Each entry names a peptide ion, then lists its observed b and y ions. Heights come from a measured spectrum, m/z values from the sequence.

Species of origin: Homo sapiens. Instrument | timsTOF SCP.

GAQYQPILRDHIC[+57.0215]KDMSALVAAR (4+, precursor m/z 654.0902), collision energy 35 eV
246.156|514 = y2
257.124|380 = b3
317.193|999 = y3
416.262|471 = y4
420.188|281 = b4
529.346|640 = y5
548.246|324 = b5
600.383|823 = y6
611.308|366 = y11++
645.299|246 = b6
667.850|703 = y12++
687.415|859 = y7
736.379|429 = y13++
818.455|267 = y8
871.943|408 = y15++
933.482|239 = y9
985.027|310 = y17++
1142.595|169 = b10

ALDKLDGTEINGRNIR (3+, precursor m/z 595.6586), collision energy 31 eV
288.203|272 = y2
308.188|227 = y5++
402.246|287 = y3
421.751|359 = y7++
428.250|27 = b4
472.240|180 = b9++
486.273|200 = y8++
536.797|141 = y9++
541.334|123 = b5
558.347|176 = y4
565.307|999 = y10++
614.314|440 = b12++
615.369|168 = y5
622.821|607 = y11++
656.361|308 = b6
679.363|972 = y12++
713.383|263 = b7
743.410|338 = y13++
749.386|123 = b14++
800.924|263 = y14++
805.928|84 = b15++
814.430|27 = b8
842.495|57 = y7
943.473|27 = b9

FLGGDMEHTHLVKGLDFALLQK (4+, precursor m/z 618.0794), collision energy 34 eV
261.160|360 = b2
275.171|546 = y2
318.181|169 = b3
360.226|404 = y6++
388.255|999 = y3
501.340|211 = y4
566.840|207 = y10++
572.377|425 = y5
616.374|228 = y11++
619.785|204 = b11++
669.319|242 = b12++
672.916|83 = y12++
719.445|467 = y6
741.446|360 = y13++
791.969|377 = y14++
818.419|200 = b15++
834.472|456 = y7
860.499|380 = y15++
887.372|156 = b8
925.020|142 = y16++
947.556|97 = y8
984.985|232 = b18++
990.540|156 = y17++
1004.578|308 = y9
1041.527|162 = b19++
1098.070|190 = b20++
1132.672|294 = y10
1231.741|124 = y11
1238.562|80 = b11

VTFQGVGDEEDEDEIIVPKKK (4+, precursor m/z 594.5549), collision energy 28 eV
348.192|369 = b3
403.303|510 = y3
413.300|652 = y7++
476.250|521 = b4
500.355|901 = y4
533.272|999 = b5
535.334|858 = y9++
599.424|869 = y5
632.340|554 = b6
657.369|423 = y11++
712.508|782 = y6
721.891|250 = y12++
786.412|836 = y13++
804.389|467 = b8
825.592|337 = y7
843.925|836 = y14++
872.436|803 = y15++
933.431|130 = b9
950.481|206 = y17++